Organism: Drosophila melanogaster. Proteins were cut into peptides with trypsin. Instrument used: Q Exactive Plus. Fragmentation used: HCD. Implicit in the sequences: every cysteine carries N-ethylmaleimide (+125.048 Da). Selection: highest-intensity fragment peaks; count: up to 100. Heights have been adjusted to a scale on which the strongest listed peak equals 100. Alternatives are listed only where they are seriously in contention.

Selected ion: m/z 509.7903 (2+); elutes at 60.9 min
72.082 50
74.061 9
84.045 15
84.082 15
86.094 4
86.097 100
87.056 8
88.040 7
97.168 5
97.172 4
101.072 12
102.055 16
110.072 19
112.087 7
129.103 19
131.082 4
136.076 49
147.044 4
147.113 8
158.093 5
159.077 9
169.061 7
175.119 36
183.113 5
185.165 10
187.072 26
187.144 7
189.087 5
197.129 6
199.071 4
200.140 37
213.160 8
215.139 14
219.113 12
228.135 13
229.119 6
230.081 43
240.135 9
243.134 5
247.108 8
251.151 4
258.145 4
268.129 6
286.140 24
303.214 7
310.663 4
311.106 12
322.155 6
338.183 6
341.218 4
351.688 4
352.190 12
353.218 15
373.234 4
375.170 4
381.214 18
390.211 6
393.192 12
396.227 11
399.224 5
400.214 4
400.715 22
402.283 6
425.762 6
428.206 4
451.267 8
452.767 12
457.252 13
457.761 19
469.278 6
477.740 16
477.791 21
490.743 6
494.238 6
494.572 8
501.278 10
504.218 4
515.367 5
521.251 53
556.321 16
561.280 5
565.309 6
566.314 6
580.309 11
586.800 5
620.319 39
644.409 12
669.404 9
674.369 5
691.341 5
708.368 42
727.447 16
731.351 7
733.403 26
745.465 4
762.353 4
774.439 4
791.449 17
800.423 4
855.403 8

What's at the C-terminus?
Arginine [R].

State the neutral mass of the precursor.
Take the m/z, subtract 1.00728, multiply what remains by 2, and you get 1017.566 Da.

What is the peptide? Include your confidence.
NLM[Oxidation]EIVKR
Conf.: 0.99

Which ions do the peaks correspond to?
immonium V: 72.082
immonium E-H2O: 84.045
immonium K-NH3: 84.082
immonium L/I: 86.097
a_1: 87.056
immonium E: 102.055
immonium R-NH3: 112.087
y_1-NH3: 158.093
y_1: 175.119
a_2: 200.140
b_2: 228.135
y_2: 303.214
b_3: 375.170
y_6++: 396.227
y_3: 402.283
y_7++: 452.767
p-CH4SO++: 477.791
p-NH3++: 501.278
b_4: 504.218
y_4: 515.367
y_5: 644.409
y_6-CH4SO: 727.447
y_6: 791.449
Likely co-fragmented peptide: EGVLVQAM[Oxidation]R, charge 2, m/z 509.77; its peaks: b_2 187.072, b_3 286.140, y_2 322.155, y_3 393.192, b_4 399.224, y_4 521.251, y_5 620.319, y_6 733.403